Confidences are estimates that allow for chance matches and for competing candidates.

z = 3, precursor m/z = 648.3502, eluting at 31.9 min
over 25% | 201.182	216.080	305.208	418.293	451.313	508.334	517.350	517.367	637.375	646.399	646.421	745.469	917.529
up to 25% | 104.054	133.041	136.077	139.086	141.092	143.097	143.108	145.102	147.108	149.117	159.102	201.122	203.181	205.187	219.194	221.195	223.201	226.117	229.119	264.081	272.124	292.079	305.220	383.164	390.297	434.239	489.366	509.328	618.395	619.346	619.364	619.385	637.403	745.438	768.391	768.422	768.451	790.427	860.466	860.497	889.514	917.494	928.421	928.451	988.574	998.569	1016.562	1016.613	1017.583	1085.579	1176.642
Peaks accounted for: 451.313 y1 +K(itraq8), 508.334 y2 +G, 637.375 y3 +E, 768.422 y4 +M, 928.451 y5 +C(cam), 418.293 b1 +(itraq8)-I, 646.399 b3 +VE, 745.469 b4 +V, 619.364 y3-H2O, 998.569 b7-NH3, 390.297 a1, 489.366 a2, 104.054 imm. M, 133.041 imm. C(cam), 305.208 tag ion
Likeliest peptide: (itraq8)-IVEVNGVC(cam)MEGK(itraq8)
Probability correct: 99%
Mods: an iTRAQ 8-plex tag on the N-terminus, carbamidomethylation on C8 and an iTRAQ 8-plex tag on K12
Molecular formula: C69[13C]14H143N21[15N]2O25S2
Calculated mass: 1942.0477 Da
Mass error: -9.7 ppm
Matched intensity: 45%
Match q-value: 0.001
Species: Felis catus
Neutral mass: 1942.029 Da
Order not shown by the fragments: V2-E3, N5-V7

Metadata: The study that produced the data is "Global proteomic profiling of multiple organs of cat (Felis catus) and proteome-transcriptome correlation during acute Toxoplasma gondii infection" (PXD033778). This sample is of Felis catus origin. Enzymatic digestion was performed using trypsin. Which instrument? TripleTOF 5600.